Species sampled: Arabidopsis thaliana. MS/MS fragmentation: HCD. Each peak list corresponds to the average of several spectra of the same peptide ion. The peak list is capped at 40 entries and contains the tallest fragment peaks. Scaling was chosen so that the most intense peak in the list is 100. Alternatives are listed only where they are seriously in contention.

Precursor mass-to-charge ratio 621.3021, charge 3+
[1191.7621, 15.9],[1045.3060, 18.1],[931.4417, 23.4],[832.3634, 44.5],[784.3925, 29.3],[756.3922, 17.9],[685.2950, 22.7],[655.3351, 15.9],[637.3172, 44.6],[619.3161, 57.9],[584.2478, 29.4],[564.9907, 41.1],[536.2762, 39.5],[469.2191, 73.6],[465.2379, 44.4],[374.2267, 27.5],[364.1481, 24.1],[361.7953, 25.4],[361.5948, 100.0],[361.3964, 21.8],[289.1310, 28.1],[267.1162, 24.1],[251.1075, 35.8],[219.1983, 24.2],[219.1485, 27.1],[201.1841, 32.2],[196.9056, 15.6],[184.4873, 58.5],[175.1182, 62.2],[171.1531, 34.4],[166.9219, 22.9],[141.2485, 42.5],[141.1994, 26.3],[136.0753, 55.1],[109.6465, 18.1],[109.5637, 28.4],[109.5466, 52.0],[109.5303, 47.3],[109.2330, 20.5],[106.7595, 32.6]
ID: [+304.2054]-C[+57.0215]ATFFVFTDYMR
Est. probability: 0.99
Mods: an iTRAQ 8-plex tag on the N-terminus and carbamidomethylation on C1
Share of listed intensity explained: 42%
Order not shown by the fragments: Y10-M11
Ion assignments: 136.0753 [imm(Y)]; 175.1182 [y1]; 289.1310 [y2-17]; 364.1481 [FTD internal]; 465.2379 [b1]; 469.2191 [y3]; 536.2762 [b2]; 584.2478 [y4]; 619.3161 [b3-18]; 637.3172 [b3]; 685.2950 [y5]; 756.3922 [a4]; 784.3925 [b4]; 832.3634 [y6]; 931.4417 [b5]